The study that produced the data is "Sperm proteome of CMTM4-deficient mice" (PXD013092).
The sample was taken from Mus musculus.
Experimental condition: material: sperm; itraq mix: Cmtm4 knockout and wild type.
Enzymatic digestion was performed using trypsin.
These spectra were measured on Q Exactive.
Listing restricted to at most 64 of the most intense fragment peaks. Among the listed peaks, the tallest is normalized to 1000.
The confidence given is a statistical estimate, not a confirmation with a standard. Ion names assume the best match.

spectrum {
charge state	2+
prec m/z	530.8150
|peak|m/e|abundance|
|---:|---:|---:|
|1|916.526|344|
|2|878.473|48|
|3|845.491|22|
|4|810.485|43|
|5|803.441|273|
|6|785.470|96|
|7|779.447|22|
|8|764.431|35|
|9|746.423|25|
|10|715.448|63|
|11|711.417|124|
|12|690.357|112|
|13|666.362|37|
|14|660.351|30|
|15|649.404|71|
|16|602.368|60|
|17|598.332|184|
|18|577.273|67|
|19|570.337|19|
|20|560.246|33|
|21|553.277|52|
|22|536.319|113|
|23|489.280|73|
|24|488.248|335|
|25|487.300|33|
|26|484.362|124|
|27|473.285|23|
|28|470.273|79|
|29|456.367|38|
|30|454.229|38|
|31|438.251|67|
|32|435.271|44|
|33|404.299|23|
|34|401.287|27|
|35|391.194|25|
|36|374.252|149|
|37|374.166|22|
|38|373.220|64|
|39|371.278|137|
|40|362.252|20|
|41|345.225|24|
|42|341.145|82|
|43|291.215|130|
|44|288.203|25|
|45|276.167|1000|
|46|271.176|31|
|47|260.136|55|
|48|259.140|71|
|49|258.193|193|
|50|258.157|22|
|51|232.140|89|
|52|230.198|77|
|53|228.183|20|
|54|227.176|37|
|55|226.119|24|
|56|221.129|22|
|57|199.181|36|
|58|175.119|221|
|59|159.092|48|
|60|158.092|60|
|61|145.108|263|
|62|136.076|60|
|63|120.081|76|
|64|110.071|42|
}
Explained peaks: 175.12 y1 +R | 276.17 y2 +T | 391.19 y3 +D | 577.27 y4 +W | 690.36 y5 +L | 803.44 y6 +L | 258.19 b1 +[+144.1021]-I | 371.28 b2 +L | 484.36 b3 +L | 785.47 b5 +WD | 158.09 y1-NH3 | 258.16 y2-H2O | 259.14 y2-NH3 | 374.17 y3-NH3 | 560.25 y4-NH3 | 230.20 a1 | 456.37 a3 | 199.18 int. LL-CO | 227.18 int. LL | 159.09 Imm-W | 145.11 tag ion
Putative peptide: [+144.1021]-ILLWDTR (prob. 99%)
Modifications: an iTRAQ 4-plex tag on the N-terminus; Calculated monoisotopic mass: 1059.6199 Da; Cleavages seen: 6 of 6